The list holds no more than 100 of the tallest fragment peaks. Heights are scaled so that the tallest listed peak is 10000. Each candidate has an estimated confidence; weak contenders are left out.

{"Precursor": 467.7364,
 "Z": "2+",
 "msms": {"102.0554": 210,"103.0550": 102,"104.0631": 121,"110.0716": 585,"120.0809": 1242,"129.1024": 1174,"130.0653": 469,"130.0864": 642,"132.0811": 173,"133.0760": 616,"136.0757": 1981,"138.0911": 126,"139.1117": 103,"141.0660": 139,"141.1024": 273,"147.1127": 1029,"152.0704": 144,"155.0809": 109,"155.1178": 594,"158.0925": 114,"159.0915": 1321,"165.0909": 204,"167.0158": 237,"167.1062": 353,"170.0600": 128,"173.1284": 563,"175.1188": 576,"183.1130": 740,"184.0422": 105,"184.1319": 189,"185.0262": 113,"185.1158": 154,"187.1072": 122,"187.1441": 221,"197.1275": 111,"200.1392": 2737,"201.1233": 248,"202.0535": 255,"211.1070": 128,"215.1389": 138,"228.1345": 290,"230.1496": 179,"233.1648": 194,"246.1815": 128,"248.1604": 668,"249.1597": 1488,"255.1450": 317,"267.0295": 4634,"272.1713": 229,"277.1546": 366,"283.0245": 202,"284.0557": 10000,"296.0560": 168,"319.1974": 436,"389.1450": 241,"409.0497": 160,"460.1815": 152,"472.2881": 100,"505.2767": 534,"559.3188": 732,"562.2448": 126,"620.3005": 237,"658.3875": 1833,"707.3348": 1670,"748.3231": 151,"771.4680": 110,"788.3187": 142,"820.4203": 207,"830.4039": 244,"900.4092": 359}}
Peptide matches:
1. NLSDWATK	almost certain, 99%
Chemical formula: C41H63N11O14 | Mass error: +2.8 ppm | Bonds covered: 7 of 7 | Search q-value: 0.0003 | Protein match: Si:ch211-153b23.5 (si:ch211-153b23.5, E7F569) | Residues: 102-109 | Taxon: Danio rerio | Residues the ladder does not order: none
Ions assigned: 129.1024 is y1-H2O | 130.0864 is y1-NH3 | 147.1127 is y1 | 159.0915 is immonium W | 200.1392 is a2 | 211.1070 is b2-NH3 | 228.1345 is b2 | 230.1496 is y2-H2O | 248.1604 is y2 | 319.1974 is y3 | 389.1450 is internal-SDW | 460.1815 is internal-SDWA | 505.2767 is y4 | 620.3005 is y5 | 707.3348 is y6 | 820.4203 is y7

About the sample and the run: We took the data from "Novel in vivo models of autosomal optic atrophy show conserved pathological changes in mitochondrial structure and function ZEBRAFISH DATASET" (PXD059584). The analysed material came from Danio rerio. Peptides were generated by digestion with trypsin. MS/MS acquired on Q Exactive. Where isotope peaks gave a fragment's charge, it was converted to its singly charged m/z.